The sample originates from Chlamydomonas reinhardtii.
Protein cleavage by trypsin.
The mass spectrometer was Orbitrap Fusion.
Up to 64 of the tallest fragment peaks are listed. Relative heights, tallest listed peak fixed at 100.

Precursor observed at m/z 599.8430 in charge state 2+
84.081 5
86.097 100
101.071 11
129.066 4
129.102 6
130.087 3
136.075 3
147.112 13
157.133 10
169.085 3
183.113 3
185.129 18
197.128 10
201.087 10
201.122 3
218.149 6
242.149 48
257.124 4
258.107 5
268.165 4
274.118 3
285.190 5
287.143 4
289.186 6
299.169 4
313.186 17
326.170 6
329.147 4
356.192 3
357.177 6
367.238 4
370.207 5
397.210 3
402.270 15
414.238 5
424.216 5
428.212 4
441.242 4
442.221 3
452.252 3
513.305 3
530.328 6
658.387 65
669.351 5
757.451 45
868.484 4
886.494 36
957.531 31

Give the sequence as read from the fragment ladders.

The precursor has m/z 599.8430 and charge 2+, which gives a neutral mass of 1197.671 Da.

Reading the y ions from the C-terminus, with water plus a proton (19.018) as the start:
y1 147.112: +128.094 = K
y2 218.149: +71.037 = A
y3 289.186: +71.037 = A
y4 402.270: +113.084 = L/I
y5 530.328: +128.058 = Q
y 658.387: +128.059 = a gap consistent with Q, or A + G
y 757.451: +99.064 = V
y 886.494: +129.043 = E
y 957.531: +71.037 = A
From the end of the y ladder to the whole peptide (MH+): 241.15 = a gap consistent with L/I + Q

The b ladder begins at 1.007 (a proton) and is read from the N-terminus:
b 129.066: +128.059 = a gap consistent with Q, or A + G
b 242.149: +113.083 = L/I
b 313.186: +71.037 = A
b 669.351: +356.165 = a gap, left open

These steps get as far as <gap 128.059>LAEV<gap 128.059>QLAAK, leaving the gaps open. L = Leu or Ile.

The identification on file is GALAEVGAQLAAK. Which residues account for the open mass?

128.059 Da is GA, whose residues add up to 128.059.
128.059 Da is GA, whose residues add up to 128.059.
Peptide mass: 1197.672 Da (calculated).

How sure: 99%
Identified fragments: immonium K-NH3 (84.081), immonium L/I (86.097), a2 (101.071), b2 (129.066), y1-H2O (129.102), y1-NH3 (130.087), y1 (147.112), int. AL-CO (157.133), int. AL (185.129), int. AE (201.087), y2-NH3 (201.122), y2 (218.149), b3 (242.149), int. GAQ (257.124), a4 (285.190), y3 (289.186), b4 (313.186), int. VGAQ (356.192), int. AEVG (357.177), int. GAQL (370.207), y4 (402.270), b5-H2O (424.216), y5-NH3 (513.305), y5 (530.328), y7 (658.387), b8 (669.351), y8 (757.451), y9-H2O (868.484), y9 (886.494), y10 (957.531)